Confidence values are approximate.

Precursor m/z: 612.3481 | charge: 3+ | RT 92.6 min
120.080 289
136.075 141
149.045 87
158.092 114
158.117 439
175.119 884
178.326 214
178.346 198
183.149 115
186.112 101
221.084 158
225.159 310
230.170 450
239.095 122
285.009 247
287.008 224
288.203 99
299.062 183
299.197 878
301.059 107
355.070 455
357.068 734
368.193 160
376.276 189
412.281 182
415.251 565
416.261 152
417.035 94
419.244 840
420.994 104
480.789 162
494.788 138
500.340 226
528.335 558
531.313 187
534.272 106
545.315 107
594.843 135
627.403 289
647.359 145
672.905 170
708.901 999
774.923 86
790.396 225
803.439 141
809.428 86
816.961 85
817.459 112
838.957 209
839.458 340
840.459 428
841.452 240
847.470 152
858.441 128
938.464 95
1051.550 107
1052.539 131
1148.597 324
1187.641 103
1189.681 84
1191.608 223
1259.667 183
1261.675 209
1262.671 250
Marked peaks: 158.092 is y1-NH3; 175.119 is y1; 230.170 is cleaved tag; 288.203 is y2; 415.251 is b2; 419.244 is y3; 500.340 is a3; 528.335 is b3; 534.272 is y4; 627.403 is b4; 647.359 is y5; 774.923 is y13 2+; 847.470 is y7; 1191.608 is y10-NH3
Proposed peptides:
  [TMT6plex]-GQLVPLETVLDMLR and a sodium ion in place of a proton (+21.982 Da), position not fixed by the fragments [probable]
Measured neutral mass: 1834.022 Da

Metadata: The sample analysed here came from Homo sapiens. The sample: material: lower extremity artery. The protease here was trypsin. Instrument: TripleTOF 5600, HCD.